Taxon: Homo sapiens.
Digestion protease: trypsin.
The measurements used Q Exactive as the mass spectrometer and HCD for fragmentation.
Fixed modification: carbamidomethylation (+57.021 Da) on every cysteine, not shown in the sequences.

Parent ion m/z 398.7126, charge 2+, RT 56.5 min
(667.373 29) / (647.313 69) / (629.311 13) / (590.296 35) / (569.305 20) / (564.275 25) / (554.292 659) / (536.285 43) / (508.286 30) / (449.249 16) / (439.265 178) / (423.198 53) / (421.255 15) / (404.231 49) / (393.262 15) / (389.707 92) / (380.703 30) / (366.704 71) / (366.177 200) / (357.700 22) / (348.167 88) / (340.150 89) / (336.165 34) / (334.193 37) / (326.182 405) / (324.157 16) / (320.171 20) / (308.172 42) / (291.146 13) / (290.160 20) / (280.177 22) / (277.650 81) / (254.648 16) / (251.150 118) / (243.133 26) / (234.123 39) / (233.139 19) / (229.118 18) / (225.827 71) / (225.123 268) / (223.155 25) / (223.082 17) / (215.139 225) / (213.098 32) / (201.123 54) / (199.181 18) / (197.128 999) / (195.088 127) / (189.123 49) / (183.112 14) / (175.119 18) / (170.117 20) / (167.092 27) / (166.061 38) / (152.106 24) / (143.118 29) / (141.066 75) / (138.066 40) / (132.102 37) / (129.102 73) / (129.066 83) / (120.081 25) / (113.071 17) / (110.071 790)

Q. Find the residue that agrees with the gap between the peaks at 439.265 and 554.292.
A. A gap of 115.027 fits aspartate (D), residue mass 115.027.

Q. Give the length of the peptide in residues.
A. Peptide length = 7 residues.

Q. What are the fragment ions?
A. 132.102 (y1 +L); 189.123 (y2 +G); 326.182 (y3 +H); 439.265 (y4 +L); 554.292 (y5 +D); 277.650 (y5++); 667.373 (y6 +L); 334.193 (y6++); 243.133 (b2 +EL); 308.172 (y3-H2O); 421.255 (y4-H2O); 536.285 (y5-H2O); 225.123 (b2-H2O); 340.150 (b3-H2O); 590.296 (b5-H2O); 647.313 (b6-H2O); 324.157 (b6-H2O++); 215.139 (a2); 389.707 (precursor-H2O++); 167.092 (internal-HG-CO); 195.088 (internal-HG); 201.123 (internal-LD-CO); 223.155 (internal-LH-CO); 229.118 (internal-LD); 251.150 (internal-LH); 366.177 (internal-DLH); 423.198 (internal-DLHG); 110.071 (immonium H)

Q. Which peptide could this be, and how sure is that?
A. ELDLHGL (99%)